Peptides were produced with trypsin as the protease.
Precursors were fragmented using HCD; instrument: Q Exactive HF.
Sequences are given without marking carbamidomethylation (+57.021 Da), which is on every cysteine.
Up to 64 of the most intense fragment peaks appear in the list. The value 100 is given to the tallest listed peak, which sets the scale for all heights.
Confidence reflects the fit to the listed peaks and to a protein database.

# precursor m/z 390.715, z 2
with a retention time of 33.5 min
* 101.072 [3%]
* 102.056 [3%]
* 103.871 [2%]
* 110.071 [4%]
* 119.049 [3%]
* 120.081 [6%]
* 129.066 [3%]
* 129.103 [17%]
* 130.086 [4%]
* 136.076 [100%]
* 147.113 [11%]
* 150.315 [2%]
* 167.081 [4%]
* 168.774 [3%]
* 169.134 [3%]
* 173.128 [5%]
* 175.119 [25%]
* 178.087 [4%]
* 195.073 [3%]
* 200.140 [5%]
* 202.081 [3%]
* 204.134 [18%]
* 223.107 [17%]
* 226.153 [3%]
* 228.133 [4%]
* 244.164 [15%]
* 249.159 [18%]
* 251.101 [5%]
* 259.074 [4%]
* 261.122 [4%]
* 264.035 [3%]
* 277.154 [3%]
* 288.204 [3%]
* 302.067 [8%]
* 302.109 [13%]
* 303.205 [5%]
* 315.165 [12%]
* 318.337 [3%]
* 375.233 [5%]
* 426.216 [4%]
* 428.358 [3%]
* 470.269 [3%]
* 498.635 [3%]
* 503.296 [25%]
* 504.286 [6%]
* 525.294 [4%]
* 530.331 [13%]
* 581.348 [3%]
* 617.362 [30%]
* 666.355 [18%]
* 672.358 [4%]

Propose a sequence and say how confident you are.
1. YSNLVGK: 95%

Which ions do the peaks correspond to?
129.103 → y1-H2O
130.086 → y1-NH3
136.076 → immonium Y
147.113 → y1
200.140 → NL-CO internal
202.081 → SN internal
204.134 → y2
223.107 → a2
228.133 → NL internal
251.101 → b2
303.205 → y3
315.165 → SNL internal
530.331 → y5
617.362 → y6

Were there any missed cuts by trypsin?
Zero.

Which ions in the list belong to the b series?
b2.

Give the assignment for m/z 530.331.
m/z: 530.331 | Ion: y5 | Description: the last 5 residues (NLVGK), charge 1+